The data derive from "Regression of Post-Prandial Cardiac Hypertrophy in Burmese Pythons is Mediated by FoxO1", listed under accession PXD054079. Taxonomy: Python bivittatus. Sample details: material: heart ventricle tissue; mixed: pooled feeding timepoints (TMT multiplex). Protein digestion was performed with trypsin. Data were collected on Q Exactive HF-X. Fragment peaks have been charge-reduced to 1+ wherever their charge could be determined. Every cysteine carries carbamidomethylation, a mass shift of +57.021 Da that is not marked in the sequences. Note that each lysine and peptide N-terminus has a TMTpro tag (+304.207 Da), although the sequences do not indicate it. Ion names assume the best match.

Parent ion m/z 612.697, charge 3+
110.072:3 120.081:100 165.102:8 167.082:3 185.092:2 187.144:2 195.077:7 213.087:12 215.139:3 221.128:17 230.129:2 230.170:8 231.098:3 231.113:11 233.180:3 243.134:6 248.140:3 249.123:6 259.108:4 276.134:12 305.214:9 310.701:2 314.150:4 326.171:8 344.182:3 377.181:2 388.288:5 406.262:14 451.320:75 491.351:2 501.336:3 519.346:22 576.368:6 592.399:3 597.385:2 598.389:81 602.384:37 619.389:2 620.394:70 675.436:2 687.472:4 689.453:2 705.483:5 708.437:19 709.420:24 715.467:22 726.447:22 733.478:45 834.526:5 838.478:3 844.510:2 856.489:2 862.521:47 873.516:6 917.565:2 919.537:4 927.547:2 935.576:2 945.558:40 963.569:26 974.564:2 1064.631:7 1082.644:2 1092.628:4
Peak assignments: 451.320: y1 +K | 598.389: y2 +F | 726.447: y3 +Q | 873.516: y4 +F | 974.564: y5 +T | 406.262: b1 +T | 519.346: b2 +L | 620.394: b3 +T | 733.478: b4 +L | 862.521: b5 +E | 963.569: b6 +T | 708.437: y3-H2O | 709.420: y3-NH3 | 856.489: y4-NH3 | 501.336: b2-H2O | 602.384: b3-H2O | 715.467: b4-H2O | 844.510: b5-H2O | 945.558: b6-H2O | 1092.628: b7-H2O | 491.351: a2 | 592.399: a3 | 705.483: a4 | 834.526: a5 | 935.576: a6 | 187.144: int(LT-CO) | 213.087: int(ET-H2O) | 215.139: int(LT) | 221.128: int(TF-CO) | 231.098: int(ET) | 231.113: int(TF-H2O) | 243.134: int(LE) | 248.140: int(FQ-CO) | 249.123: int(TF) | 276.134: int(FQ) | 326.171: int(TLE-H2O) | 344.182: int(TLE) | 377.181: int(TFQ) | 120.081: imm(F) | 305.214: whole tag
Shortlist:
1) TLTLETFQFK | high, 99%
Modified residues: only the fixed ones | Elemental formula: C74[13C]14H140N14[15N]4O23 | Calculated monoisotopic mass: 1835.0690 Da | Explained intensity: 90% | Backbone bonds with an ion: 9 of 9 | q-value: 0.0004 | From protein: Carnitine O-palmitoyltransferase 2, mitochondrial (CPT2, A0A9F2N695) | Residues: 445-454 | Taxon: Python bivittatus | Neutral mass: 1835.069 Da | Stretches of unproven order: none